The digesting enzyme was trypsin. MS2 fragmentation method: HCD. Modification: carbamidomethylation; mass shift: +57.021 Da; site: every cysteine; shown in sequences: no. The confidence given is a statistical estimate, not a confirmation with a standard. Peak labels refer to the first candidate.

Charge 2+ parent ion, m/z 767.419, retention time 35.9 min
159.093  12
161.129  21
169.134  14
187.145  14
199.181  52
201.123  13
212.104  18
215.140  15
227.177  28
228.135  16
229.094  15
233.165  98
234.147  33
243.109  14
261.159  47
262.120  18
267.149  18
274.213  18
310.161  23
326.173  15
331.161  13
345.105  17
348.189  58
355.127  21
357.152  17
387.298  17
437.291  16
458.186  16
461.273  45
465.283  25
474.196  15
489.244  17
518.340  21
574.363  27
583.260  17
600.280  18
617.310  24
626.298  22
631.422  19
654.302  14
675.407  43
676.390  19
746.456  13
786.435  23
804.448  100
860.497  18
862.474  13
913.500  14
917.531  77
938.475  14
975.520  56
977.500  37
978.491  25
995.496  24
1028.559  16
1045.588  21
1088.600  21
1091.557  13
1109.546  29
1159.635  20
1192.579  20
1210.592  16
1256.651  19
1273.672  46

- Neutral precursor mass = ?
  1532.823 Da, from (m/z − 1.00728) × 2.

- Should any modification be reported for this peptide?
  No.

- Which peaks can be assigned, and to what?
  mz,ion
187.145,int. TL-CO
199.181,int. LL-CO
215.140,int. TL
227.177,int. LL
228.135,int. LN
229.094,int. NN
233.165,a2
234.147,y2
243.109,int. NQ
261.159,b2
262.120,int. FN
331.161,y3-NH3
348.189,y3
357.152,int. NNQ
461.273,y4
489.244,b4
574.363,y5
600.280,b5-NH3
617.310,b5
675.407,y6
786.435,y7-H2O
804.448,y7
917.531,y8
1028.559,y9-NH3
1045.588,y9
1159.635,y10
1256.651,y11-NH3
1273.672,y11

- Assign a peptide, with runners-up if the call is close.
  LFNNQIETLLNSK, probability 99%

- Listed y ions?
  y2, y3, y4, y5, y6, y7, y8, y9, y10 and y11.

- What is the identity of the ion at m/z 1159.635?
  Ion: y10. m/z: 1159.635. Corresponds to the last 10 residues (NQIETLLNSK), charge 1+.

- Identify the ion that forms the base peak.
  The peak at m/z 804.448 comes from y7, that is, the last 7 residues (ETLLNSK), charge 1+.

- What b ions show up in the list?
  b2, b4 and b5.